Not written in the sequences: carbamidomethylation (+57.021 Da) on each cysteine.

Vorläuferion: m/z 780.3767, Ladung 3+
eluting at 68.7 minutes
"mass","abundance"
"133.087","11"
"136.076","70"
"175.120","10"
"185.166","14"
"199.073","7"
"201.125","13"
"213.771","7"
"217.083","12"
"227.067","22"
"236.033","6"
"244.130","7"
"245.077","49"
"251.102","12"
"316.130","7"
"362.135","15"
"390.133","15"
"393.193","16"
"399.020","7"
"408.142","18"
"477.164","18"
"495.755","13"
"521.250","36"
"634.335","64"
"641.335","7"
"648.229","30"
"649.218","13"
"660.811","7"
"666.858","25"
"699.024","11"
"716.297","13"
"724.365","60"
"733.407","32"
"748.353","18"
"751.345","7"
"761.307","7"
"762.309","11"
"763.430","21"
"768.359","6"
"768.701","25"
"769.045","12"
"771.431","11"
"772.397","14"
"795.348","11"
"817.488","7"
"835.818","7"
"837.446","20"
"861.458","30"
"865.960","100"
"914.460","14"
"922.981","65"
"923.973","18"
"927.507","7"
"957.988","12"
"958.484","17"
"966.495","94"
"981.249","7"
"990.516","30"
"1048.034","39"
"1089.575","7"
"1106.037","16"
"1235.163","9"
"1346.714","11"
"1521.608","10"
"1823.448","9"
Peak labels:
865.96,y15(2+)
966.50,y17(2+)
136.08,imm Y
922.98,y16(2+)
634.34,y5
724.37,y12(2+)
245.08,b2
1048.03,y18(2+)
521.25,y4
733.41,y6
990.52,y8
861.46,y7
648.23,b6-H2O
666.86,y11(2+)
227.07,b2-H2O
837.45,y14(2+)
477.16,b4-H2O
408.14,b3
958.48,y17-NH3(2+)+i
393.19,y3
390.13,b3-H2O
772.40,y13-NH3(2+)
914.46,y16-NH3(2+)
649.22,b6-NH3
495.76,y8(2+)
957.99,y17-NH3(2+)
217.08,a2
251.10,internal-YS
699.02,y18(3+)
762.31,b7-NH3
795.35,b14-NH3(2+)
175.12,y1
761.31,b7-H2O
1089.58,y9
244.13,internal-DK
Match: EDYSNGLLDDKVEQVLQSMR (confidence 99%)
Calculated mass: 2338.1111 Da; Error: -1.2 ppm; Cleavages seen: 15 of 19; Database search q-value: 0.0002; Residues the ladder does not order: E1-D2, D10-K11, S18-M19

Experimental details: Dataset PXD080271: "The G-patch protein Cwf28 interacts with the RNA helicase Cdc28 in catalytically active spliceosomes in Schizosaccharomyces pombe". This sample is of Schizosaccharomyces pombe origin. Conditions of this sample: strain: h- cwf28-TAP::KanMX4; genotype: Cwf28 C-terminally TAP-tagged; material: tandem affinity purification eluate from cells; treatment: bait: Cwf28-TAP; medium: YE + 5S, 32 °C; extract: tandem affinity purification, tryptic digest. Enzyme used for proteolysis: trypsin. For these measurements the instrument was LTQ Orbitrap Elite and fragmentation was done by HCD.